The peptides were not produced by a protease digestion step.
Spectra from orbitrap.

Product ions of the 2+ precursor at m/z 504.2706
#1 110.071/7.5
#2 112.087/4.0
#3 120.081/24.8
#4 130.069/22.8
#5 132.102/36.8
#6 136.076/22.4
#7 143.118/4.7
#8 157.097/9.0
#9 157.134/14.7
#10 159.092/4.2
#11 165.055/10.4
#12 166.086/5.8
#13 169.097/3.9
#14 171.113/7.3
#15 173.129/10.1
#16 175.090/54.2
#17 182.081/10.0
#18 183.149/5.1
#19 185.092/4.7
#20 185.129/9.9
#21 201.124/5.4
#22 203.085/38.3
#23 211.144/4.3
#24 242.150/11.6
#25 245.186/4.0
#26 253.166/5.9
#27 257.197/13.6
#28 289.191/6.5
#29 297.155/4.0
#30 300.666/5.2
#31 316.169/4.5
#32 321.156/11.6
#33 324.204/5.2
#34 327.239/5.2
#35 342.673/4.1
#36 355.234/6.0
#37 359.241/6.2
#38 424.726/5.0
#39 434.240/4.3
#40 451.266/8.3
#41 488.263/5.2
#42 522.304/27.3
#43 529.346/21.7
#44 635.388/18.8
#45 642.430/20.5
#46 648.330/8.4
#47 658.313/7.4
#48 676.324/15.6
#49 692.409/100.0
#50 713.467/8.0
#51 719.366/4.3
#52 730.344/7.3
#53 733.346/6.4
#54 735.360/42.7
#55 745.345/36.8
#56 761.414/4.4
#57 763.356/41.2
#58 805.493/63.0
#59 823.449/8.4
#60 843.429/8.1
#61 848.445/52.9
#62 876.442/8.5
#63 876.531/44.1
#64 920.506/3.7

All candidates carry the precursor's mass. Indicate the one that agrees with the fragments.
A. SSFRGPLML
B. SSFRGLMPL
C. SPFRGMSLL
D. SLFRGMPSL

Selected: C, SPFRGMSLL. The number of matched b and y ions is 3 for A, 3 for B, 9 for C and 4 for D.

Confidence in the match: almost certain
Assignments: 112.087 [immonium R-NH3], 120.081 [immonium F], 132.102 [y1], 157.097 [a2], 185.092 [b2], 245.186 [y2], 488.263 [b4], 648.330 [a6], 658.313 [b6-H2O], 676.324 [b6], 735.360 [a7], 745.345 [b7-H2O], 763.356 [b7], 823.449 [y7], 848.445 [a8], 876.442 [b8], 920.506 [y8]
Likely also present: MALGLALRY (2+, m/z 504.29): 182.081 [y1], 203.085 [b2], 316.169 [b3], 451.266 [y3], 522.304 [y4], 635.388 [y5], 692.409 [y6], 805.493 [y7], 876.531 [y8]